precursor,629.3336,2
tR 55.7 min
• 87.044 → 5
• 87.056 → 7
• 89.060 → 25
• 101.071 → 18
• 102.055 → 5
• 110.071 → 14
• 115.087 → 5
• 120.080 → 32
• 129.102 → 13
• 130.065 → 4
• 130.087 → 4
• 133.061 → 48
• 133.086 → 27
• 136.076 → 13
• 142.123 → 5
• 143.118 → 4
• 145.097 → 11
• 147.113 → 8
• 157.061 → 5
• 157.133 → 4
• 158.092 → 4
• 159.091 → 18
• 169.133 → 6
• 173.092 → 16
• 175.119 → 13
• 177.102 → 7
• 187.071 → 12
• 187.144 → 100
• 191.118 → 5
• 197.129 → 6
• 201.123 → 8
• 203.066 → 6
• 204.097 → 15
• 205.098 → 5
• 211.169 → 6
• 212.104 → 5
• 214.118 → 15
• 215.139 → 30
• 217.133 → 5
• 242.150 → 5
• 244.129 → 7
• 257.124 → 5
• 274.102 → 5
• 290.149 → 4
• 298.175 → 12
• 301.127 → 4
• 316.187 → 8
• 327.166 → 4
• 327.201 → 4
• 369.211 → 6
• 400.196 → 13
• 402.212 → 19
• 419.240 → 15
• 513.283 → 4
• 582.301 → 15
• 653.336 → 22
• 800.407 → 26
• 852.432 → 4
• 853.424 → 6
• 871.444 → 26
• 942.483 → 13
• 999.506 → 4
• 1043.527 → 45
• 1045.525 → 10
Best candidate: TITAAFAYPFR
Conf.: 99%
Chemical formula: C61H88N14O15
Calculated monoisotopic mass: 1256.6554 Da
Mass error: -2.2 ppm
Matched intensity: 54%
Bonds covered: 8 of 10
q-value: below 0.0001
Order taken from the database: T1-I2, P9-F10
Fragment ions: 175.119 is y1 | 419.240 is y3 | 582.301 is y4 | 653.336 is y5 | 800.407 is y6 | 871.444 is y7 | 942.483 is y8 | 1043.527 is y9 | 215.139 is b2 | 316.187 is b3 | 158.092 is y1-NH3 | 402.212 is y3-NH3 | 197.129 is b2-H2O | 298.175 is b3-H2O | 369.211 is b4-H2O | 187.144 is a2 | 145.097 is int. TA-CO | 173.092 is int. TA | 244.129 is int. TAA | 290.149 is int. AAF | 120.080 is immonium F | 136.076 is immonium Y

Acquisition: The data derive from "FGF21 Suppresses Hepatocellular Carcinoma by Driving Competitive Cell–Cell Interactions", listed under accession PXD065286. The sample comes from Canis lupus familiaris. Protein cleavage by trypsin. Recorded on Q Exactive.